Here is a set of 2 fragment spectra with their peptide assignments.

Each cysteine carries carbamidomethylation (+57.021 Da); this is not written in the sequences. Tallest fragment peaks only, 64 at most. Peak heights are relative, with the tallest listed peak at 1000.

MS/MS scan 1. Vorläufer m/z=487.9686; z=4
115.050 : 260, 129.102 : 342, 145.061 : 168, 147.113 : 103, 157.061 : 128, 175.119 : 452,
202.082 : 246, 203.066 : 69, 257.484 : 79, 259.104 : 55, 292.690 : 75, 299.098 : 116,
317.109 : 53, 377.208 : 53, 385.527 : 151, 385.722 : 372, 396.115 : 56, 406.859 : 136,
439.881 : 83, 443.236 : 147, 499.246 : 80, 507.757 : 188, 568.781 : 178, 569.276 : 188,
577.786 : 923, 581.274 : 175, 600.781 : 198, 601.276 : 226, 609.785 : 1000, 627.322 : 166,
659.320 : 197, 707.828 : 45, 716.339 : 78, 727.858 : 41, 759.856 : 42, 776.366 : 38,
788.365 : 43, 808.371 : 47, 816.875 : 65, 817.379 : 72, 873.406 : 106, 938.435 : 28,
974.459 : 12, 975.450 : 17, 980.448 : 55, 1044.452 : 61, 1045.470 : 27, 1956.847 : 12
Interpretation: GGSN[Deamidated]GGSNVGM[Oxidation]EDGERPRR, 85%; else something else, 15%
Formula: C73H121N29O32S | From protein: Protein PRRC2A (PRRC2A, P48634) | Taxon: Homo sapiens | Measured neutral mass: 1947.845 Da
Labelled peaks: 175.119 y1 | 292.690 y4++ | 385.722 y6++ | 257.484 y6+++ | 443.236 y7++ | 507.757 y8++ | 581.274 y9++ | 609.785 y10++ | 406.859 y10+++ | 659.320 y11++ | 439.881 y11+++ | 716.339 y12++ | 759.856 y13++ | 788.365 y14++ | 816.875 y15++ | 115.050 b2 | 202.082 b3 | 317.109 b4 | 377.208 y6-NH3++ | 499.246 y8-NH3++ | 577.786 y10-CH4SO++ | 600.781 y10-H2O++ | 601.276 y10-NH3++ | 627.322 y11-CH4SO++ | 707.828 y12-NH3++ | 727.858 y13-CH4SO++ | 808.371 y15-NH3++ | 299.098 b4-H2O | 145.061 int GS | 203.066 int SN[Deamidated] | 259.104 int GSN | 817.379 y15++ isotope

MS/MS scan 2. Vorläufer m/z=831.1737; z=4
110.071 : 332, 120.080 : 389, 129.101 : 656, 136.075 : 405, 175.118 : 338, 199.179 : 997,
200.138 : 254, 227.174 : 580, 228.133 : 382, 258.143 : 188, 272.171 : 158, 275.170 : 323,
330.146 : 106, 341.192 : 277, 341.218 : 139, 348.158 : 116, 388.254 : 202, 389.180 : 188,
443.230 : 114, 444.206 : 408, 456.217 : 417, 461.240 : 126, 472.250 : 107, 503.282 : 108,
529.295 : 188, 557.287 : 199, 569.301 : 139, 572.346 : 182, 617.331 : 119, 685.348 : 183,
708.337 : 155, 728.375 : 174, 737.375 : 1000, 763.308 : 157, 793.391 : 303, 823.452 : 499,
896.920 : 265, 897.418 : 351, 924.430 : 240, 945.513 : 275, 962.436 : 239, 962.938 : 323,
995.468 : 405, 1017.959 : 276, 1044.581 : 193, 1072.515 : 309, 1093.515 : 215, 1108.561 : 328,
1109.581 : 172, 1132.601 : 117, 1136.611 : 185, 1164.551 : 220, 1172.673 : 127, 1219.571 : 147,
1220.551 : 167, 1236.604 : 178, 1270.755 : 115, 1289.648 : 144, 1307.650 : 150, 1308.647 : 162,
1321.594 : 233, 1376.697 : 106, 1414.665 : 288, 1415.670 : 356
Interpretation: ILFNKKENALVQMADGNQAQLAMSHLN[Deamidated]GHK, 90%
Formula: C143H233N43O44S2 | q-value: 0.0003 | From protein: Polypyrimidine tract-binding protein 1 (PTBP1, P26599) | Taxon: Homo sapiens | Measured neutral mass: 3320.666 Da
Labelled peaks: 341.192 y3 | 456.217 y4 | 569.301 y5 | 793.391 y7 | 924.430 y8 | 995.468 y9 | 1108.561 y10 | 1236.604 y11 | 1307.650 y12 | 896.920 y17++ | 962.436 y18++ | 227.174 b2 | 1270.755 b11 | 129.101 y1-H2O | 1219.571 y11-NH3 | 1017.959 y19-NH3++ | 199.179 a2 | 341.218 int LVQ | 110.071 immonium H | 120.080 immonium F | 897.418 y17++ isotope | 962.938 y18++ isotope | 1308.647 y12 isotope

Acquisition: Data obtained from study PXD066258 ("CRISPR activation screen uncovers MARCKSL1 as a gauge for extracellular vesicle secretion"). Organism(s): Homo sapiens. The study asks how cells balance plasma membrane budding and late endosome fusion in extracellular vesicle release, following up a CRISPRa screen that identified MARCKSL1 as a regulator of CD63 surface display. These runs are gel bands from TurboID proximity biotinylation pull-downs used to find MARCKSL1 interaction partners in human cells. enzyme=trypsin. Ion dissociation was performed by HCD.